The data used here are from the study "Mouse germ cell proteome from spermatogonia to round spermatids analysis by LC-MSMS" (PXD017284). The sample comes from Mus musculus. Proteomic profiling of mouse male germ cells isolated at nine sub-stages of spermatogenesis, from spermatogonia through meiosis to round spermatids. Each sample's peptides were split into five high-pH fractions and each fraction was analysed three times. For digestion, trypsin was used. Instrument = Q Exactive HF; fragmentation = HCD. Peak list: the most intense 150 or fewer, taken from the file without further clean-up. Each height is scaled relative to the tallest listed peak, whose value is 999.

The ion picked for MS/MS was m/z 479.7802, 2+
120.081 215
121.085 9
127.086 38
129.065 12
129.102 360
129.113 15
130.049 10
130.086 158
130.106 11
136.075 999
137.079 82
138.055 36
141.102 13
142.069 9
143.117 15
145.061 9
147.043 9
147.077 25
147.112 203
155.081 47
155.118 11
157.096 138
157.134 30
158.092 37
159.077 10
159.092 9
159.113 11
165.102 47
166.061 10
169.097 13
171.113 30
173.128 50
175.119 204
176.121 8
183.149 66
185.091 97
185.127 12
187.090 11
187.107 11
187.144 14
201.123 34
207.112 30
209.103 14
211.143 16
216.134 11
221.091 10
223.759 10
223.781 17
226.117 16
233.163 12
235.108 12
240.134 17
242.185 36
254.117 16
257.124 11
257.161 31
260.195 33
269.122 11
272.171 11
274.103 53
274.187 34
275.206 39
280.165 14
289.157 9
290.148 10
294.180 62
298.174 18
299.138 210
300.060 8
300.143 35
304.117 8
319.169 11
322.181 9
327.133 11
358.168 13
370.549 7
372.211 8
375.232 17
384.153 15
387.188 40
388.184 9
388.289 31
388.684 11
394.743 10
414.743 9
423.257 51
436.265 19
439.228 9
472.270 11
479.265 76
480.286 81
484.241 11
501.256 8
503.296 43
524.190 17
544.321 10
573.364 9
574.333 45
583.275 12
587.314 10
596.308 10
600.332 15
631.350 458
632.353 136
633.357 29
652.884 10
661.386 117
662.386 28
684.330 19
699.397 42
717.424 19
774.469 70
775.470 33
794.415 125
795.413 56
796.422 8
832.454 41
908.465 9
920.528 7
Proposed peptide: SPLSADLKK
P(correct): 0.99
PTMs: none; Theoretical neutral mass: 957.5495 Da; Mass error: -3.8 ppm; Share of listed intensity explained: 23%; Protein match: Putative ATP-dependent RNA helicase TDRD12 (Tdrd12, Q9CWU0); Protein positions: 390-398; Precursor neutral mass: 957.546 Da; Residues whose order the peaks leave open: S4-D6
Peak assignments:
147.11  y1
275.21  y2
388.29  y3
661.39  y6
774.47  y7
436.27  y8(2+)
185.09  b2
298.17  b3
129.10  y1-H2O
130.09  y1-NH3
280.17  b3-H2O
157.10  a2
662.39  y6+i
775.47  y7+i
Likely interfering peptide: YYGAQTVR/2 at m/z 479.24, with y1 175.12, y2 274.19, b2 327.13, y3 375.23, b3 384.15, y5 574.33, y6 631.35, y7 794.42